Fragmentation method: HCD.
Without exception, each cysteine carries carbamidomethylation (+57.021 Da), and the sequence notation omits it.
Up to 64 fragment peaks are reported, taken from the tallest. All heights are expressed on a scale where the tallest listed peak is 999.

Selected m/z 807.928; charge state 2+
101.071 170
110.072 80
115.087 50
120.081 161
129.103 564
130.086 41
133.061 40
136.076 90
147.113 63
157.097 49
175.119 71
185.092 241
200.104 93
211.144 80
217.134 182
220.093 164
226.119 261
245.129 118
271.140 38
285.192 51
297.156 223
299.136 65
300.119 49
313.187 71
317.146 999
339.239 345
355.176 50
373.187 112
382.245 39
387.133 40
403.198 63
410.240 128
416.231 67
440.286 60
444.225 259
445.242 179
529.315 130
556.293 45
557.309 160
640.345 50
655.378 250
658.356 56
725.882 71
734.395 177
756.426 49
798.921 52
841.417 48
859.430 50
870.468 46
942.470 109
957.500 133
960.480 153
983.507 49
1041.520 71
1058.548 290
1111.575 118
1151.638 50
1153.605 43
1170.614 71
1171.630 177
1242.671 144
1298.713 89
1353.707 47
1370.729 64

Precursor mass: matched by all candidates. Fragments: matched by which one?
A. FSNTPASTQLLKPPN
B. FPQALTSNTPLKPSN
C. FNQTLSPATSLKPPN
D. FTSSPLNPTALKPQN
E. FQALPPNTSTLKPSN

FPQALTSNTPLKPSN, candidate B. Matched b and y ions per candidate: 2 for A, 22 for B, 6 for C, 3 for D and 9 for E.

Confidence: near certain
Ions assigned: imm Q (101.071); imm F (120.081); y(1) (133.061); internal-PS-CO (157.097); internal-PS (185.092); internal-QA (200.104); internal-PL (211.144); a(2) (217.134); y(2) (220.093); internal-PQ (226.119); b(2) (245.129); internal-PQA (297.156); y(3)-H2O (299.136); y(3)-NH3 (300.119); internal-QAL (313.187); y(3) (317.146); internal-PLK (339.239); b(3)-H2O (355.176); b(3) (373.187); internal-PQAL (410.240); a(4) (416.231); internal-TPLK (440.286); b(4) (444.225); y(4) (445.242); a(5) (529.315); b(5) (557.309); b(6)-H2O (640.345); y(6) (655.378); b(6) (658.356); y(14)-NH3++ (725.882); y(14)++ (734.395); y(7) (756.426); precursor-H2O++ (798.921); b(8)-H2O (841.417); b(8) (859.430); y(8) (870.468); b(9)-H2O (942.470); y(9) (957.500); b(9) (960.480); y(10)-NH3 (1041.520); y(10) (1058.548); b(11) (1170.614); y(11) (1171.630); y(12) (1242.671); b(12) (1298.713); y(13)-NH3 (1353.707); y(13) (1370.729)